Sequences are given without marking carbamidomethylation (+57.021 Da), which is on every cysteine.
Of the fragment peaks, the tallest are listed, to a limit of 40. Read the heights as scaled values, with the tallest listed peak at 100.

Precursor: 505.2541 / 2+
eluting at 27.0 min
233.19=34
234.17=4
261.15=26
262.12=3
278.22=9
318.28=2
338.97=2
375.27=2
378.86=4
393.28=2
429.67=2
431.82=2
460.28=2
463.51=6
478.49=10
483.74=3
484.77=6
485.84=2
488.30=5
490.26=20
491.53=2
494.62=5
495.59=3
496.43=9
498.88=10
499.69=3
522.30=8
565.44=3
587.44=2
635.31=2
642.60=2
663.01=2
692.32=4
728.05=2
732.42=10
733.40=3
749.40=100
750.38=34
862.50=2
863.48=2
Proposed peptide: FLGGIEDMK, probability 99%
Formula: C45H72N10O14S; Monoisotopic mass: 1008.4950 Da; Precursor mass error: -1.4 ppm; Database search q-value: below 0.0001; From protein: Small ribosomal subunit protein uS2 (rpsB, A0AAC9QWT2); Protein positions: 147-155; Precursor neutral mass: 1008.494 Da
Peak labels:
| m/z | ion |
|---|---|
| 278.22 | y(2) |
| 393.28 | y(3) |
| 522.30 | y(4) |
| 635.31 | y(5) |
| 692.32 | y(6) |
| 749.40 | y(7) |
| 862.50 | y(8) |
| 431.82 | y(8)^2 |
| 488.30 | b(5) |
| 732.42 | b(7) |
| 863.48 | b(8) |
| 233.19 | a(2) |
| 261.15 | b(2) or y(2)-NH3 |
| 496.43 | p-H2O^2 |
| 733.40 | b(7) isotope |
| 750.38 | y(7) isotope |

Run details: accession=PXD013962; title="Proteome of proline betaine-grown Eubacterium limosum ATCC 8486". This one is from Eubacterium limosum. Anaerobic cultures harvested at OD600 0.45; cryogrinding, RIPA and urea/thiourea lysis, TCA precipitation, trypsin digestion; 2D LC (high-pH C18, 8 fractions, then low-pH C18) on Orbitrap Fusion with CID/ETD ion-trap MS2. Sample details: strain: ATCC 8486; material: cells; medium: defined medium with 50 mM proline betaine; treatment: growth substrate proline betaine. Protease used: trypsin. Which instrument? Orbitrap Fusion. MS2 resolution: low (0.5 m/z tolerance).